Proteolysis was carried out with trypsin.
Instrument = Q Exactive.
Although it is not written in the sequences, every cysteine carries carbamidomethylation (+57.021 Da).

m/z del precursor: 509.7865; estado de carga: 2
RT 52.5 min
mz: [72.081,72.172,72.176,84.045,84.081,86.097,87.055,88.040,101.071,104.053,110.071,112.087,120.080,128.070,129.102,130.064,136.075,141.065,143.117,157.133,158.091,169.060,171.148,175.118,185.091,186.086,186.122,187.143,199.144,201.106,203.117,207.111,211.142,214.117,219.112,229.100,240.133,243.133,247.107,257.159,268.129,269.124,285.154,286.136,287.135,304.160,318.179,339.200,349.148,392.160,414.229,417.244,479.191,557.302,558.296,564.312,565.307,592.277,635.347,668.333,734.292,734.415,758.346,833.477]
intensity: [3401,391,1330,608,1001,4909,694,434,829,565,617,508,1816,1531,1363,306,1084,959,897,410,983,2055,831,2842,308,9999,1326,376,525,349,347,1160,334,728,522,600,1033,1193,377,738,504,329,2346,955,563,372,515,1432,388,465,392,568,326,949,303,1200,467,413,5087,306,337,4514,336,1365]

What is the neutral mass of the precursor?
Multiplying (m/z − 1.00728) by 2 gives a neutral mass of 1017.558 Da.

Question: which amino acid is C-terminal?
R = arginine.

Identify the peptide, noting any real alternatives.
NVAFGIIER (98%)

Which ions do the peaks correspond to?
y1	175.118
y2	304.160
y3	417.244
y6	734.415
b2	214.117
b3	285.154
y1-NH3	158.091
y2-NH3	287.135
b3-NH3	268.129
a1	87.055
a2	186.122
a3	257.159
VAF internal	318.179
imm V	72.081
imm E-H2O	84.045
imm L/I	86.097
imm R-NH3	112.087
imm F	120.080